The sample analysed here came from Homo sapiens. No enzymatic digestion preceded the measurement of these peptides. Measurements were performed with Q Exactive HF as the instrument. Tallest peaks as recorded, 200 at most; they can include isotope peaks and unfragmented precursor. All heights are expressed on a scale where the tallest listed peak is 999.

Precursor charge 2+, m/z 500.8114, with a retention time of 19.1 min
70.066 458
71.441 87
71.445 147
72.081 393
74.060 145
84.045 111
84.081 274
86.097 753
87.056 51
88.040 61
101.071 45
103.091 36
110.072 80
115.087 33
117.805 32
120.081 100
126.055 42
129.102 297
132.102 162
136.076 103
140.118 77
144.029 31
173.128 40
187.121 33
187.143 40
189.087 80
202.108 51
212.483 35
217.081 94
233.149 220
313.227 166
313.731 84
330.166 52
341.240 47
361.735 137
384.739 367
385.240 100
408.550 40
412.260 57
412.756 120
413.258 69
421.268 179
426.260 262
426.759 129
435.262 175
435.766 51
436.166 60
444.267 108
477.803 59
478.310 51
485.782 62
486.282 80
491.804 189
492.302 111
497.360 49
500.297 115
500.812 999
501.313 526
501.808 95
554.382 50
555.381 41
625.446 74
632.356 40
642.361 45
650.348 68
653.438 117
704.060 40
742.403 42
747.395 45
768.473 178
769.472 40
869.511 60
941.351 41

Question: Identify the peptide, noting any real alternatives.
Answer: RVKLGVDTI (confidence 0.95)

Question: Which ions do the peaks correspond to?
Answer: 72.081 is immonium V, 74.060 is immonium T, 84.081 is immonium K-NH3, 86.097 is immonium L/I, 88.040 is immonium D, 132.102 is y1, 189.087 is DT-CO internal, 217.081 is DT internal, 233.149 is y2, 330.166 is y3-H2O, 384.739 is b7 2+, 385.240 is b7 2+ M+1, 426.260 is b8-H2O 2+, 426.759 is b8-H2O 2+ M+1, 435.262 is b8 2+, 435.766 is b8 2+ M+1, 491.804 is p-H2O 2+, 492.302 is p-H2O 2+ M+1, 497.360 is b4, 500.812 is p 2+, 501.313 is p 2+ M+1, 554.382 is b5, 625.446 is a6, 653.438 is b6, 768.473 is b7, 769.472 is b7 M+1, 869.511 is b8

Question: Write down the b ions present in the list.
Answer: b4, b5, b6, b7 and b8.

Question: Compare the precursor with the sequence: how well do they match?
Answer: The theoretical m/z is 500.8111, which gives an error of +0.6 ppm.